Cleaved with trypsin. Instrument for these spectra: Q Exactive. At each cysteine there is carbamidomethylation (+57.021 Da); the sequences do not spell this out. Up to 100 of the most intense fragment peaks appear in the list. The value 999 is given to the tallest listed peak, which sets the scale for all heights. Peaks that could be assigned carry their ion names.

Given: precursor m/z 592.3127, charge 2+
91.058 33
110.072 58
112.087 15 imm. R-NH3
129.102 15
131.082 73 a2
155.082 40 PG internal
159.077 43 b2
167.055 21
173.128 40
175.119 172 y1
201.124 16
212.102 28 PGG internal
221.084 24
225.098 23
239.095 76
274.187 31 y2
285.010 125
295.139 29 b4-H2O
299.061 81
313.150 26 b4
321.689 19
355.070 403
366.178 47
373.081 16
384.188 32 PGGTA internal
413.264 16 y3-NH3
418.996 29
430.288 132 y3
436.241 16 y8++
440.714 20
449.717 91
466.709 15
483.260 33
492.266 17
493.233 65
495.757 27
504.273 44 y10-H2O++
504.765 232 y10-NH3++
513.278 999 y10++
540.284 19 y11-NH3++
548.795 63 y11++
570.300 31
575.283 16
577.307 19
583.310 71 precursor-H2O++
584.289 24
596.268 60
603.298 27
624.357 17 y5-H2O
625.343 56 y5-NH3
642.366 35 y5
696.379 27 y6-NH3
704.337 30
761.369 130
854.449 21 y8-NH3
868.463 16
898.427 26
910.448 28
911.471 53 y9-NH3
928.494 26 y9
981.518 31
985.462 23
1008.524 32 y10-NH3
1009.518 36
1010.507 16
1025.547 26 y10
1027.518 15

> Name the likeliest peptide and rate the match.
SAPGGTAPDRVR, probability 99%
Further peaks fit a co-eluting peptide: SLSHGTGSFHR [z=2] - b2 201.124, y5 603.298, y7 761.369, y8 898.427, y9 985.462